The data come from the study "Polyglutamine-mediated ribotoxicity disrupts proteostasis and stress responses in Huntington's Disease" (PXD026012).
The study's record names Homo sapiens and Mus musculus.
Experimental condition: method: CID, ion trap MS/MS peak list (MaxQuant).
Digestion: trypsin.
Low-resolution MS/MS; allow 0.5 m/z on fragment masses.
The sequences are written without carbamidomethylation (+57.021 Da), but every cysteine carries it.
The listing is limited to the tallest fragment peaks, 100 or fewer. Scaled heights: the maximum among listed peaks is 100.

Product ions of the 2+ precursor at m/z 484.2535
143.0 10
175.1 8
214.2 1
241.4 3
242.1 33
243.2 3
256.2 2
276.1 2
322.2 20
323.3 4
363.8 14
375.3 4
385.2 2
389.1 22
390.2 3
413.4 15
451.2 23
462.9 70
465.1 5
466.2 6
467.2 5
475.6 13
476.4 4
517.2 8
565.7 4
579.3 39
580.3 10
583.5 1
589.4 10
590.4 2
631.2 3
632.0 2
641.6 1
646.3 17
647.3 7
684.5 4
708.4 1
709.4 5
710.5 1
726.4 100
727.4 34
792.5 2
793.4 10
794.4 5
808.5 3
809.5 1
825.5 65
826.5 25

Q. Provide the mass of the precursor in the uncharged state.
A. The value is 966.492 Da, the product of (m/z − 1.00728) and 2.

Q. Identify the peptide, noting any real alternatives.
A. (+43.01)-VVFQEFR - 0.85

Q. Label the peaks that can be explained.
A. 143.0 is b1, 175.1 is y1, 242.1 is b2, 322.2 is y2, 363.8 is y5(2+), 389.1 is b3, 390.2 is b3 iso1, 413.4 is y6(2+), 451.2 is y3, 517.2 is b4, 579.3 is y4, 580.3 is y4 iso1, 646.3 is b5, 647.3 is b5 iso1, 708.4 is y5-18, 709.4 is y5-17, 710.5 is y5-17 iso1, 726.4 is y5, 727.4 is y5 iso1, 793.4 is b6, 794.4 is b6 iso1, 808.5 is y6-17, 809.5 is y6-17 iso1, 825.5 is y6, 826.5 is y6 iso1

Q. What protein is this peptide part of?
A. Myosin-9 (MYH9, P35579, Homo sapiens), residues 712 to 718; the same sequence is also encoded elsewhere (other genes: 1).

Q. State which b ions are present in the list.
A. b1, b2, b3, b4, b5 and b6.